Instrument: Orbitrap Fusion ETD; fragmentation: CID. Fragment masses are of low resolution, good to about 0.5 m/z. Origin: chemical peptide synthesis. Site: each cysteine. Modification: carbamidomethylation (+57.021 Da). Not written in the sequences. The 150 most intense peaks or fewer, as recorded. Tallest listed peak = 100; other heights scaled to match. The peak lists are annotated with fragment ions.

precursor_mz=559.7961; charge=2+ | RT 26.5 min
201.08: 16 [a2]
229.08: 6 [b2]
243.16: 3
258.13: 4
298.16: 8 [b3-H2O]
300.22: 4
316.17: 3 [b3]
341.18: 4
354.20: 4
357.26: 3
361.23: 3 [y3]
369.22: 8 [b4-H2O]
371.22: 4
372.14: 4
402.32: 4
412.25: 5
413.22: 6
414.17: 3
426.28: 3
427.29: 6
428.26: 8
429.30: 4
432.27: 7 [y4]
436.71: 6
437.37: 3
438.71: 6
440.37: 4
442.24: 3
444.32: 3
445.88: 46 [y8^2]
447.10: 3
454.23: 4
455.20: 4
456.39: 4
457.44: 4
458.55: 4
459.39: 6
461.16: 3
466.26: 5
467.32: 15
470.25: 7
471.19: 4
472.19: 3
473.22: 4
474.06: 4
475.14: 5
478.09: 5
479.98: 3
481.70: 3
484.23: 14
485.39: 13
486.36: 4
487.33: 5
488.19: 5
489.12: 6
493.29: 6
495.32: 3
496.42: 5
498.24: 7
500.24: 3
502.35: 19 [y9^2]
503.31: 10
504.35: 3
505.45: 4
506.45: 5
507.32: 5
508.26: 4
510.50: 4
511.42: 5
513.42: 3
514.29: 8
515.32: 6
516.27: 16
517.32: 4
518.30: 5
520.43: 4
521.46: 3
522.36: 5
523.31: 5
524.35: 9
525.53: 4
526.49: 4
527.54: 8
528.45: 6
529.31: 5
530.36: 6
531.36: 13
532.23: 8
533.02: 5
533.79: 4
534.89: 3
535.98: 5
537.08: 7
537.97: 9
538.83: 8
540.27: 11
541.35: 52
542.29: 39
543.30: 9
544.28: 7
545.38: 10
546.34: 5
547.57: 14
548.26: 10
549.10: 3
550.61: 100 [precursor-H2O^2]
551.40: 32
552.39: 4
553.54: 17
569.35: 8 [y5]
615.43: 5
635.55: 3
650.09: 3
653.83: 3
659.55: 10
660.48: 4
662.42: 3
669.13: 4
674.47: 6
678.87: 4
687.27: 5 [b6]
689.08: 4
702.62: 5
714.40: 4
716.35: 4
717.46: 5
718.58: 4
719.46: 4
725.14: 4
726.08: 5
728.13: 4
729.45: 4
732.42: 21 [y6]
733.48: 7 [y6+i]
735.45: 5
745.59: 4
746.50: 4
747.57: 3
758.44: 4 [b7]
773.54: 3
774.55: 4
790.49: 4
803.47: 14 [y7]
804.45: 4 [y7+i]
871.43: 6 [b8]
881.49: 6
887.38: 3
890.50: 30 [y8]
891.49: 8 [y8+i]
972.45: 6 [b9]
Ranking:
1. DLSAYHALTK (99%)
Formula: C50H79N13O16; Monoisotopic mass: 1117.5768 Da; Matched intensity: 29%; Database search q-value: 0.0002; Precursor neutral mass: 1117.578 Da